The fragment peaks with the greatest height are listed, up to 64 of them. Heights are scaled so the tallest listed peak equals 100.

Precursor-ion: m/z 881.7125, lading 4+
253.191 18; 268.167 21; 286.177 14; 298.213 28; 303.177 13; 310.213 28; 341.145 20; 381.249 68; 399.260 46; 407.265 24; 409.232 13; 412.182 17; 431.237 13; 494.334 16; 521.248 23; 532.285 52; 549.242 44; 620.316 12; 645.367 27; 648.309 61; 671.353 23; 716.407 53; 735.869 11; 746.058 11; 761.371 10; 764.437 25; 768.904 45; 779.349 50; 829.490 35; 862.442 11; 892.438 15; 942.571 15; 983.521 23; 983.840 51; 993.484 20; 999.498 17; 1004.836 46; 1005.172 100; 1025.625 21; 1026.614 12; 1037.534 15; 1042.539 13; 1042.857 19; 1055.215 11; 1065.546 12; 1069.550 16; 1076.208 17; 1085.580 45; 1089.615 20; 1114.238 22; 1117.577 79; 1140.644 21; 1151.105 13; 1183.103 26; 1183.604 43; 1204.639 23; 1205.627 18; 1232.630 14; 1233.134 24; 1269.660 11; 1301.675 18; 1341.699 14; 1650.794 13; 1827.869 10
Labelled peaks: 268.167 (internal AIT-H2O), 286.177 (internal AIT), 298.213 (b3), 303.177 (y3), 310.213 (internal PLV), 341.145 (internal PEN), 381.249 (b4-H2O), 399.260 (b4), 407.265 (internal PPLV), 412.182 (internal PENA), 431.237 (y4), 494.334 (b5-H2O), 532.285 (y5), 549.242 (internal PENAH), 645.367 (y6), 648.309 (internal PENAHV), 671.353 (y12++), 716.407 (y7), 735.869 (y13++), 829.490 (y8), 942.571 (y9), 1004.836 (y27+++), 1005.172 (y27+++ isotope), 1042.539 (y28+++), 1076.208 (y29+++), 1085.580 (y20-CH4SO++), 1089.615 (y10), 1117.577 (y20++), 1140.644 (y11-CH4SO), 1151.105 (y21-CH4SO++), 1183.103 (y21++), 1183.604 (y21++ isotope), 1204.639 (y11), 1232.630 (y22++), 1233.134 (y22++ isotope), 1341.699 (y12), 1827.869 (y16)
Candidate: ALITLPENAHVMPPLVIEDEHDM(+15.99)LLAITQAGR
Confidence in the match: 99%
PTMs: oxidation on M23
Formula: C155H255N41O48S2
Theoretical neutral mass: 3522.8215 Da
Precursor error: -0.2 ppm
Bond coverage: 18 of 31
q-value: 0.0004
Source protein: DNA topoisomerase 4 subunit A (parC, A0A2T9QBA7)
Organism: Salmonella enterica
Measured neutral mass: 3522.821 Da
Residues whose order the peaks leave open: A1-I3, P6-H10, P13-V16, I17-D19, A30-R32

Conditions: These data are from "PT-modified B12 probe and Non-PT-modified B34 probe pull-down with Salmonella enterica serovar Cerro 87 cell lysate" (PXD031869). The sample comes from Salmonella enterica subsp. enterica serovar Cerro. Experimental condition: strain: Cerro 87; material: cell lysate pull-down; medium: LB; treatment: PT-modified DNA probe B12 pull-down. The digest was prepared with trypsin. Data were collected on Q Exactive.